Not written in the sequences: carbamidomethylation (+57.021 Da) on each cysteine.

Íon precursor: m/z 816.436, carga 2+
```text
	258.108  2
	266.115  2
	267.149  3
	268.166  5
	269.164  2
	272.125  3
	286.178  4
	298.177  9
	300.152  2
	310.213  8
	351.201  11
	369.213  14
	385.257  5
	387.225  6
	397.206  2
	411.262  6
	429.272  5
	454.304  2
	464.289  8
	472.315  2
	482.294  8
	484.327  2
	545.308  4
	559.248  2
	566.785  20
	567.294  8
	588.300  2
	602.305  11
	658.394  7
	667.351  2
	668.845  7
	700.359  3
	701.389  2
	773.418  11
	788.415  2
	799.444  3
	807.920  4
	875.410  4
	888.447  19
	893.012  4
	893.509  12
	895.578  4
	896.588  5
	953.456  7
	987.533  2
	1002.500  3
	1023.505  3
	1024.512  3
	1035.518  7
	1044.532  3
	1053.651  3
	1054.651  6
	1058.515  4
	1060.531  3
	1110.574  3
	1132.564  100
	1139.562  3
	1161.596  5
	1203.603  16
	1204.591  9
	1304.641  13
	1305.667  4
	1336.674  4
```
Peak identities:
- 545.308: y5
- 658.394: y6
- 773.418: y7
- 888.447: y8
- 1035.518: y9
- 1132.564: y10
- 566.785: y10 2+
- 1203.603: y11
- 602.305: y11 2+
- 1304.641: y12
- 429.272: b4
- 700.359: y13-H2O 2+
- 310.213: b3-H2O
- 411.262: b4-H2O
- 482.294: b5-H2O
- 807.920: prec-NH3 2+
- 268.166: internal LTA-H2O
- 286.178: internal LTA
- 387.225: internal TLTA
Putative peptide: LTLTAPFN[+0.9840]DLAAVER
Estimated confidence: 0.99
Modified residues: deamidation on N8 | Theoretical neutral mass: 1630.8566 Da | Backbone bonds with an ion: 8 of 14 | Species: Myxococcus xanthus

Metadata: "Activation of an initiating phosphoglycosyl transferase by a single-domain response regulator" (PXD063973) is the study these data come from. The sample under study is from Myxococcus xanthus DK 1622. Recorded for this sample: strain: DK1622 background; material: cells. The proteins had been digested by trypsin. Fragment spectra were generated by HCD and measured on Orbitrap Exploris 480.